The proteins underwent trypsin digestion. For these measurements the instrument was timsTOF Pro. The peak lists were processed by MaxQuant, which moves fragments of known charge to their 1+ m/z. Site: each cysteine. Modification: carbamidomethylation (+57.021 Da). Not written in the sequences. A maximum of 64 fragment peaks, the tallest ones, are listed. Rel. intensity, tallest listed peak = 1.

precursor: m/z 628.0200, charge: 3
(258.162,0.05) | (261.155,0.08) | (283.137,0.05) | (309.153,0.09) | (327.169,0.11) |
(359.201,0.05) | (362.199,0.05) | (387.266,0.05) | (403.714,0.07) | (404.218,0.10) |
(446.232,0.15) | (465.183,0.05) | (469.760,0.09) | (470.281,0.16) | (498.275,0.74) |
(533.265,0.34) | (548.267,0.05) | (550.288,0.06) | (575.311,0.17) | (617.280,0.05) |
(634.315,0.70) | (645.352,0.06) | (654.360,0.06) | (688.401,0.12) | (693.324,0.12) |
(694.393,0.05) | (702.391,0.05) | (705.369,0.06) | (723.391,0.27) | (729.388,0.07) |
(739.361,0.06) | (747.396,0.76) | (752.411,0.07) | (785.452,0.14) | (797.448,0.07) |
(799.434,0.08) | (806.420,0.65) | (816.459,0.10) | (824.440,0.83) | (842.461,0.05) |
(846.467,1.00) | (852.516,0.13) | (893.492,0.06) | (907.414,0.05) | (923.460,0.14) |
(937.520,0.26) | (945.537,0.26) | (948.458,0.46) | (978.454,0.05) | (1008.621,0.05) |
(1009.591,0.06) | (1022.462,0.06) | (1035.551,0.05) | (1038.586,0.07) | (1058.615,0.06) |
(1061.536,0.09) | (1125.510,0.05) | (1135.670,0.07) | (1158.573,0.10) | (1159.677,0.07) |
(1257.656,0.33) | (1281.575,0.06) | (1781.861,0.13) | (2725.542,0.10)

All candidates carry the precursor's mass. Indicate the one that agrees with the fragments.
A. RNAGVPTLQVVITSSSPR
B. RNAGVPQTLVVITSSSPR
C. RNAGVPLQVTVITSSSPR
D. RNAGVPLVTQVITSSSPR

B: RNAGVPQTLVVITSSSPR.

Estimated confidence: 99%
Explained peaks: 359.201 -> y3; 446.232 -> y4; 533.265 -> y5; 634.315 -> y6; 747.396 -> y7; 846.467 -> y8; 945.537 -> y9; 1058.615 -> y10; 1159.677 -> y11; 498.275 -> b5; 723.391 -> b7; 362.199 -> b7++; 824.440 -> b8; 937.520 -> b9; 1135.670 -> b11; 617.280 -> y6-NH3; 309.153 -> y6-NH3++; 729.388 -> y7-H2O; 705.369 -> b7-H2O; 806.420 -> b8-H2O; 403.714 -> b8-H2O++; 797.448 -> b16-NH3++; 470.281 -> a5